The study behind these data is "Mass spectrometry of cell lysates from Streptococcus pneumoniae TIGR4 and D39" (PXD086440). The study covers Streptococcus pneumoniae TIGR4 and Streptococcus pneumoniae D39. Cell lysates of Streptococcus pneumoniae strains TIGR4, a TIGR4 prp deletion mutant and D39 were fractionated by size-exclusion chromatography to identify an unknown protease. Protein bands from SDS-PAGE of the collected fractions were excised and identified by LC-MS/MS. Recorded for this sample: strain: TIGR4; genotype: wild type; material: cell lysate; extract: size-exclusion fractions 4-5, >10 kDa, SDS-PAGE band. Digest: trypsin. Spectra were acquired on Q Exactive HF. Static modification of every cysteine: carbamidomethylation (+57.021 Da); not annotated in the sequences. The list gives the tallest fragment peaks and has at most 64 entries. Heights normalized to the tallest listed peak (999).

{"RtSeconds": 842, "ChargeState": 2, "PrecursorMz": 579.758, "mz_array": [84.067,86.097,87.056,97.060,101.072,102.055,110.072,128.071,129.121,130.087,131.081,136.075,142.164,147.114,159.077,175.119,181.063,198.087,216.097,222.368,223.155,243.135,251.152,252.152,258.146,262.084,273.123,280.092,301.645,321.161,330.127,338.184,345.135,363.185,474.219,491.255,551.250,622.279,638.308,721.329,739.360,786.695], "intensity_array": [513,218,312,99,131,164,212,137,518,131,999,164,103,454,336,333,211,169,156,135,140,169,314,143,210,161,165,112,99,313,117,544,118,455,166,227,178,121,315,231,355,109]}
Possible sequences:
  SANM(ox)TFQSEK (99%)
Elemental formula: C47H75N13O19S | Calculated mass: 1157.5023 Da | Backbone bonds with an ion: 7 of 9 | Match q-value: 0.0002 | Taxon: Streptococcus pneumoniae | Precursor neutral mass: 1157.501 Da
Matched peaks: 87.056 [imm. N], 101.072 [imm. Q], 102.055 [imm. E], 130.087 [y1-17], 131.081 [a2], 147.114 [y1], 159.077 [b2], 258.146 [y2-18], 273.123 [b3], 363.185 [y3], 474.219 [y4-17], 491.255 [y4], 638.308 [y5], 739.360 [y6]